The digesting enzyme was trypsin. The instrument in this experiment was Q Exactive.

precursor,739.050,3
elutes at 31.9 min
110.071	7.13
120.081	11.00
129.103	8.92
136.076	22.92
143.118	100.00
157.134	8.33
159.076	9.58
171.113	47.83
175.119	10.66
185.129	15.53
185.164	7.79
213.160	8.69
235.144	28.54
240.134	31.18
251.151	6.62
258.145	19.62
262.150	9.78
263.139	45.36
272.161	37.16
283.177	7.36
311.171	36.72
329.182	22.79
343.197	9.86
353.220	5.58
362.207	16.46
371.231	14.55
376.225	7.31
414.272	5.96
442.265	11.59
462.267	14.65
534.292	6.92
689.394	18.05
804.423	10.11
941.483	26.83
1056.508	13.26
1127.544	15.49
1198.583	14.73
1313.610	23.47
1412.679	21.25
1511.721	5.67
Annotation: 175.119 -> y1 | 262.150 -> y2 | 462.267 -> y4 | 689.394 -> y6 | 804.423 -> y7 | 941.483 -> y8 | 1056.508 -> y9 | 1127.544 -> y10 | 1198.583 -> y11 | 1313.610 -> y12 | 1412.679 -> y13 | 171.113 -> b2 | 258.145 -> b3 | 329.182 -> b4 | 442.265 -> b5 | 240.134 -> b3-H2O | 311.171 -> b4-H2O | 143.118 -> a2 | 414.272 -> a5 | 157.134 -> int AI-CO | 159.076 -> int SA | 185.129 -> int AI | 185.164 -> int IV-CO | 213.160 -> int IV | 235.144 -> int VY-CO | 263.139 -> int VY | 272.161 -> int SAI | 362.207 -> int VYV | 371.231 -> int VSAI | 376.225 -> int IVY | 110.071 -> immonium H | 136.076 -> immonium Y
Best candidate: AVSAIVYVVDAADHDNISISR
Reliability: 99%
Molecular formula: C96H155N27O33 | Explained intensity: 92% | Bonds covered: 15 of 20 | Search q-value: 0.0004 | Order taken from the database: A1-V2, V6-V8, N16-I17, S18-I19